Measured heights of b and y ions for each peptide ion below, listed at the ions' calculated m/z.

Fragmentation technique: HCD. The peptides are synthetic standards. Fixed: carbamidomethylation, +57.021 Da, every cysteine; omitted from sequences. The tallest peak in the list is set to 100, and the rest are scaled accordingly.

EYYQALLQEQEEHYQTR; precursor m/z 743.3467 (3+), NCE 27
(175.12 2) "y1"
(276.17 3) "y2"
(293.11 18) "b2"
(352.68 1) "y5²⁺"
(404.23 5) "y3"
(456.18 4) "b3"
(481.72 1) "y7²⁺"
(545.75 3) "y8²⁺"
(584.24 2) "b4"
(610.27 13) "y9²⁺"
(655.27 5) "b5"
(674.30 27) "y10²⁺"
(704.35 7) "y5"
(730.84 68) "y11²⁺"
(768.36 2) "b6"
(787.38 68) "y12²⁺"
(822.90 100) "y13²⁺"
(833.39 5) "y6"
(881.44 1) "b7"
(886.93 36) "y14²⁺"
(962.43 5) "y7"
(968.46 43) "y15²⁺"
(1050.00 2) "y16²⁺"
(1090.49 5) "y8"
(1219.53 8) "y9"
(1347.59 4) "y10"
(1460.68 2) "y11"

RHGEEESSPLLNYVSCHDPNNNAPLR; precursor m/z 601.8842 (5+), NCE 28
(175.12 11) "y1"
(193.13 6) "y3²⁺"
(228.65 2) "y4²⁺"
(240.62 4) "b4²⁺"
(285.67 1) "y5²⁺"
(288.20 3) "y2"
(294.17 6) "b2"
(305.14 9) "b5²⁺"
(337.15 3) "b9³⁺"
(342.69 1) "y6²⁺"
(351.19 1) "b3"
(369.66 22) "b6²⁺"
(374.84 2) "b10³⁺"
(385.26 88) "y3"
(412.54 4) "b11³⁺"
(413.18 14) "b7²⁺"
(448.24 4) "y8²⁺"
(450.55 2) "b12³⁺"
(456.29 38) "y4"
(456.69 40) "b8²⁺"
(480.23 5) "b4"
(504.91 3) "b13³⁺"
(505.22 41) "b9²⁺"
(552.92 1) "y14³⁺"
(561.76 100) "b10²⁺"
(570.34 18) "y5"
(574.28 13) "y10²⁺"
(609.27 8) "b5"
(618.30 42) "b11²⁺"
(654.30 9) "y11²⁺"
(666.33 3) "y17³⁺"
(675.33 55) "b12²⁺"
(684.38 9) "y6"
(697.82 74) "y12²⁺"
(698.68 5) "y18³⁺"
(738.32 12) "b6"
(747.35 54) "y13²⁺"
(756.86 19) "b13²⁺"
(806.39 3) "b14²⁺"
(812.69 1) "b21³⁺"
(825.35 8) "b7"
(828.88 32) "y14²⁺"
(885.90 35) "y15²⁺"
(895.47 26) "y8"
(912.38 35) "b8"
(942.44 8) "y16²⁺"
(1010.50 7) "y9"
(1055.97 1) "b18²⁺"
(1122.52 11) "b10"
(1147.56 4) "y10"
(1235.60 2) "b11"
(1349.64 1) "b12"
(1394.62 2) "y12"

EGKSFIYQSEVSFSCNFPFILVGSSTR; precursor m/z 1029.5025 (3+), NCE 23
(175.12 5) "y1"
(276.17 3) "y2"
(315.17 6) "b3"
(363.20 5) "y3"
(450.23 6) "y4"
(507.25 45) "y5"
(538.81 27) "y10²⁺"
(549.27 2) "b5"
(606.32 23) "y6"
(612.34 8) "y11²⁺"
(662.35 8) "b6"
(719.40 28) "y7"
(751.86 3) "b13²⁺"
(792.90 4) "y14²⁺"
(825.41 5) "b7"
(832.49 11) "y8"
(866.43 4) "y15²⁺"
(875.39 3) "b15²⁺"
(909.95 4) "y16²⁺"
(932.41 10) "b16²⁺"
(953.47 7) "b8"
(959.48 3) "y17²⁺"
(979.56 7) "y9"
(1005.95 26) "b17²⁺"
(1040.50 3) "b9"
(1076.61 100) "y10"
(1131.55 4) "y20²⁺"
(1184.55 5) "b20²⁺"
(1223.68 11) "y11"
(1268.62 10) "b11"
(1269.62 5) "y22²⁺"
(1337.72 8) "y12"
(1355.65 4) "b12"
(1584.78 6) "y14"

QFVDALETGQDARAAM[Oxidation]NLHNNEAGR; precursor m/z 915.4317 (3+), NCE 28
(175.12 15) "y1"
(276.13 100) "b2"
(303.18 25) "y3"
(375.20 48) "b3"
(490.23 13) "b4"
(546.26 21) "y5"
(660.31 23) "y6"
(770.87 80) "y14²⁺"
(797.36 39) "y7"
(828.39 16) "y15²⁺"
(892.42 21) "y16²⁺"
(920.93 40) "y17²⁺"
(971.45 74) "y18²⁺"
(1035.97 91) "y19²⁺"
(1092.51 72) "y20²⁺"
(1128.03 31) "y21²⁺"
(1185.55 68) "y22²⁺"
(1235.08 40) "y23²⁺"

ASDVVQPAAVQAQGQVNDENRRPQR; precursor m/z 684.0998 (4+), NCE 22
(159.08 6) "b2"
(274.10 14) "b3"
(373.17 21) "b4"
(472.24 15) "b5"
(478.26 2) "y7²⁺"
(600.30 10) "b6"
(656.00 2) "y17³⁺"
(697.35 1) "b7"
(706.36 2) "y11²⁺"
(712.03 100) "y19³⁺"
(754.72 47) "y20³⁺"
(787.74 56) "y21³⁺"
(820.77 8) "y22³⁺"
(834.42 2) "y14²⁺"
(859.11 16) "y23³⁺"
(888.12 2) "y24³⁺"
(898.45 3) "y15²⁺"
(1067.55 4) "y19²⁺"

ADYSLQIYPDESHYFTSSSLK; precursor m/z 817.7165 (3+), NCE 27
(147.11 3) "y1"
(187.07 4) "b2"
(260.20 2) "y2"
(347.23 2) "y3"
(350.13 7) "b3"
(434.26 2) "y4"
(437.17 9) "b4"
(521.29 4) "y5"
(535.27 2) "y9²⁺"
(550.25 5) "b5"
(578.79 2) "y10²⁺"
(622.34 4) "y6"
(643.31 5) "y11²⁺"
(678.31 7) "b6"
(700.82 5) "y12²⁺"
(749.35 98) "y13²⁺"
(769.41 7) "y7"
(791.39 5) "b7"
(830.88 100) "y14²⁺"
(887.42 38) "y15²⁺"
(932.47 7) "y8"
(951.45 14) "y16²⁺"
(954.46 1) "b8"
(1007.99 8) "y17²⁺"
(1051.51 7) "y18²⁺"
(1051.51 7) "b9"
(1069.53 4) "y9"
(1133.04 1) "y19²⁺"
(1156.56 4) "y10"
(1285.61 2) "y11"
(1400.63 2) "y12"
(1497.69 24) "y13"
(1660.75 5) "y14"
(1773.83 1) "y15"

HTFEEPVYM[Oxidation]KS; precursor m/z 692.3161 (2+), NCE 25
(234.14 49) "y2"
(239.11 100) "b2"
(371.16 3) "b6²⁺"
(381.18 30) "y3"
(386.18 9) "b3"
(420.70 5) "b7²⁺"
(502.23 12) "b8²⁺"
(515.22 20) "b4"
(544.24 33) "y4"
(575.75 10) "b9²⁺"
(623.79 3) "y10²⁺"
(639.79 10) "b10²⁺"
(643.31 3) "y5"
(644.27 66) "b5"
(740.36 55) "y6"
(840.39 73) "b7"
(869.41 13) "y7"
(998.45 15) "y8"
(1003.45 55) "b8"
(1145.52 72) "y9"
(1150.49 58) "b9"
(1246.57 44) "y10"

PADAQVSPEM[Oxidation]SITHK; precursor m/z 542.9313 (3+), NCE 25
(147.11 15) "y1"
(169.10 23) "b2"
(284.12 12) "b3"
(284.17 7) "y2"
(355.16 10) "b4"
(366.69 11) "y6²⁺"
(385.22 7) "y3"
(479.74 100) "y8²⁺"
(483.22 57) "b5"
(523.25 40) "y9²⁺"
(572.79 12) "y10²⁺"
(582.29 49) "b6"
(585.34 14) "y5"
(636.82 9) "y11²⁺"
(669.32 26) "b7"
(672.33 14) "y12²⁺"
(729.85 35) "y13²⁺"
(732.37 8) "y6"
(765.37 21) "y14²⁺"
(861.41 12) "y7"
(958.47 73) "y8"
(1045.50 16) "y9"